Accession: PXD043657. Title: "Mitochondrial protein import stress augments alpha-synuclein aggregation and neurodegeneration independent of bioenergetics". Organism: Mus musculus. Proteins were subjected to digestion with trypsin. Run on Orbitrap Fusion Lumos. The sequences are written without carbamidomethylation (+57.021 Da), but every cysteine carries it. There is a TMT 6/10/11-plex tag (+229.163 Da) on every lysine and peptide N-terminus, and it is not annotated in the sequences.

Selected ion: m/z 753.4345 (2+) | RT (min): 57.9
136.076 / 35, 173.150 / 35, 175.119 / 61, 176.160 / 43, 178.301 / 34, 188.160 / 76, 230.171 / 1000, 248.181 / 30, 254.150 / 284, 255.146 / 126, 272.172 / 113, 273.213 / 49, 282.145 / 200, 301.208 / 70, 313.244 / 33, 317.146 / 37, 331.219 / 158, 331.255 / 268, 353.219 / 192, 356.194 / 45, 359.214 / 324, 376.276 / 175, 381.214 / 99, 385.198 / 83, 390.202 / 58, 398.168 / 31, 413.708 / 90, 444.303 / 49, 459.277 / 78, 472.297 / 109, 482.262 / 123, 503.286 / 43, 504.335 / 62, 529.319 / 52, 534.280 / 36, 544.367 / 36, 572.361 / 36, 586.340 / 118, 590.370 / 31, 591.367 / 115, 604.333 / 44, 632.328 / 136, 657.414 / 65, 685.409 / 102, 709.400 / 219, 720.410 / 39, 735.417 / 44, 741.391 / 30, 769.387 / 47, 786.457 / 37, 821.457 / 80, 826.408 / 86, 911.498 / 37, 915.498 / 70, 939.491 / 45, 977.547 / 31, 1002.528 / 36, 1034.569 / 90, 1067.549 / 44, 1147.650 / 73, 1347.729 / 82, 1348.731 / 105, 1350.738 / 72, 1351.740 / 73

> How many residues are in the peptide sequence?
A total of 10 residues.

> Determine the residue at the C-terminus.
That is lysine (K).

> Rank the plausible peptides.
{"EIGGVTESQK": 0.99}

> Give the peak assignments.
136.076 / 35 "n/a", 173.150 / 35 "n/a", 175.119 / 61 "n/a", 176.160 / 43 "n/a", 178.301 / 34 "n/a", 188.160 / 76 "n/a", 230.171 / 1000 "whole tag", 248.181 / 30 "n/a", 254.150 / 284 "n/a", 255.146 / 126 "n/a", 272.172 / 113 "n/a", 273.213 / 49 "n/a", 282.145 / 200 "n/a", 301.208 / 70 "n/a", 313.244 / 33 "n/a", 317.146 / 37 "n/a", 331.219 / 158 "a1", 331.255 / 268 "n/a", 353.219 / 192 "n/a", 356.194 / 45 "n/a", 359.214 / 324 "b1", 376.276 / 175 "y1", 381.214 / 99 "n/a", 385.198 / 83 "n/a", 390.202 / 58 "n/a", 398.168 / 31 "n/a", 413.708 / 90 "n/a", 444.303 / 49 "a2", 459.277 / 78 "n/a", 472.297 / 109 "b2", 482.262 / 123 "n/a", 503.286 / 43 "n/a", 504.335 / 62 "y2", 529.319 / 52 "b3", 534.280 / 36 "n/a", 544.367 / 36 "n/a", 572.361 / 36 "n/a", 586.340 / 118 "b4", 590.370 / 31 "n/a", 591.367 / 115 "y3", 604.333 / 44 "n/a", 632.328 / 136 "n/a", 657.414 / 65 "a5", 685.409 / 102 "b5", 709.400 / 219 "n/a", 720.410 / 39 "y4", 735.417 / 44 "n/a", 741.391 / 30 "n/a", 769.387 / 47 "n/a", 786.457 / 37 "b6", 821.457 / 80 "y5", 826.408 / 86 "n/a", 911.498 / 37 "n/a", 915.498 / 70 "b7", 939.491 / 45 "n/a", 977.547 / 31 "y7", 1002.528 / 36 "b8", 1034.569 / 90 "y8", 1067.549 / 44 "n/a", 1147.650 / 73 "y9", 1347.729 / 82 "n/a", 1348.731 / 105 "n/a", 1350.738 / 72 "n/a", 1351.740 / 73 "n/a"

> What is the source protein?
Protein piccolo (Pclo, Q9QYX7), residues 1519 to 1528.

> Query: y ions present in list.
y1, y2, y3, y4, y5, y7, y8 and y9.